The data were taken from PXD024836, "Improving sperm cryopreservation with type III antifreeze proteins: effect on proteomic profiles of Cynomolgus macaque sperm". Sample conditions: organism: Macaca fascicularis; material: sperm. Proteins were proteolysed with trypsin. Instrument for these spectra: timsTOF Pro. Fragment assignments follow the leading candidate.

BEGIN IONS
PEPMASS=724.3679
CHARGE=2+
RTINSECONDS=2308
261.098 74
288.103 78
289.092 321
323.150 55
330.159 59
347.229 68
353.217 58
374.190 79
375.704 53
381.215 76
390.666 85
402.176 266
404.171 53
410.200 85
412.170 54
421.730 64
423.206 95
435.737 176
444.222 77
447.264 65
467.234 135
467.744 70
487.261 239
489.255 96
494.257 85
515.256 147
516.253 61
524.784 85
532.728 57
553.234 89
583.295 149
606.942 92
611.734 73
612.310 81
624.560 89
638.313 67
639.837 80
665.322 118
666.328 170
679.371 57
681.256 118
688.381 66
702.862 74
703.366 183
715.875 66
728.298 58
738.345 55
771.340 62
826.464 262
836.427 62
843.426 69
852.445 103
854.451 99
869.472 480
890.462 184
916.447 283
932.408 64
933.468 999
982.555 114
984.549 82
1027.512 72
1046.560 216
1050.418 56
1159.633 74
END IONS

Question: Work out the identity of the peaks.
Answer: 423.206 is y3 +TM[+15.9949]R | 665.322 is y5 +IE | 836.427 is y6 +K[+43.0058] | 933.468 is y7 +P | 467.234 is y7^2 | 1046.560 is y8 +L | 1159.633 is y9 +L | 289.092 is b3 +GAC[+57.0215] | 402.176 is b4 +L | 515.256 is b5 +L | 612.310 is b6 +P | 410.200 is y6-NH3^2 | 869.472 is y7-CH4SO | 916.447 is y7-NH3 | 982.555 is y8-CH4SO | 261.098 is a3 | 487.261 is a5

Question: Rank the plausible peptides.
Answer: GAC[+57.0215]LLPK[+43.0058]IETM[+15.9949]R
Estimated confidence: fairly high

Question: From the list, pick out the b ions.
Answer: b3, b4, b5 and b6.

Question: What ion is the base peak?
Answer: The identity of the m/z 933.468 peak is y7: the last 7 residues (PKIETMR), charge 1+.

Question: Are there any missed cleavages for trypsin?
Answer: None were missed.